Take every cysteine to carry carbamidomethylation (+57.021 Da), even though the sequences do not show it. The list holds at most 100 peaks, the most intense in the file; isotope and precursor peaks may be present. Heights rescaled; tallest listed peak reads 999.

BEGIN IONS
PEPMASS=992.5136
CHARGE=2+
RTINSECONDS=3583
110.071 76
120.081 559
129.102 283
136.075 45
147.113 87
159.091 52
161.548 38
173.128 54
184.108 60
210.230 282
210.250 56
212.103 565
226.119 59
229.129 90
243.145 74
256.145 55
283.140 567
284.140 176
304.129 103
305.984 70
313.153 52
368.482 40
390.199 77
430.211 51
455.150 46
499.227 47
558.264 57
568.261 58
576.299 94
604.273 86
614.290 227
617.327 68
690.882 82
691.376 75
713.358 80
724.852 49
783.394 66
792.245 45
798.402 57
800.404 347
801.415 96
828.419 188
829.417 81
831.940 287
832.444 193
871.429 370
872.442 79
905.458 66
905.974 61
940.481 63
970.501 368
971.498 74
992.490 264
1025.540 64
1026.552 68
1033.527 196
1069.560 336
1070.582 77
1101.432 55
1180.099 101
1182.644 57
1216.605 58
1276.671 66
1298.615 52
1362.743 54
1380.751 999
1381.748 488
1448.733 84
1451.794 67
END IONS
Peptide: SSFPNAPTLVVASHQDSVK - high, 99%
Calculated monoisotopic mass: 1983.0062 Da
Mass error: +3.3 ppm
Matched intensity: 65%
Taxon: Clostridioides difficile
Order taken from the database: S1-F3, P4-N5, P7-T8, Q15-V18
What each peak is: y13 1380.751, int PNA 283.140, int PN 212.103, imm. F 120.081, y13 isotope 1381.748, y8 871.429, y9 970.501, y7 800.404, y10 1069.560, y16^2+ 831.940, y1-18 129.102, y16^2+ isotope 832.444, int PNA isotope 284.140, b3-18 304.129, y5 576.299, y1 147.113, b6 604.273, y13^2+ 690.882, y6 713.358, imm. H 110.071, y9 isotope 971.498, y14 1451.794, y18-17^2+ 940.481, int PN-28 184.108, y11 1182.644, y13-18 1362.743, int FPNA 430.211

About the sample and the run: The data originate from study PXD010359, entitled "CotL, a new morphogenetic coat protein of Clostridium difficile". The sample was sourced from Clostridioides difficile 630. The sample: strain: 630; material: spores; extract: total spore proteins, urea 8 M. Peptides were produced with trypsin as the protease. Data were collected with HCD fragmentation on Q Exactive HF.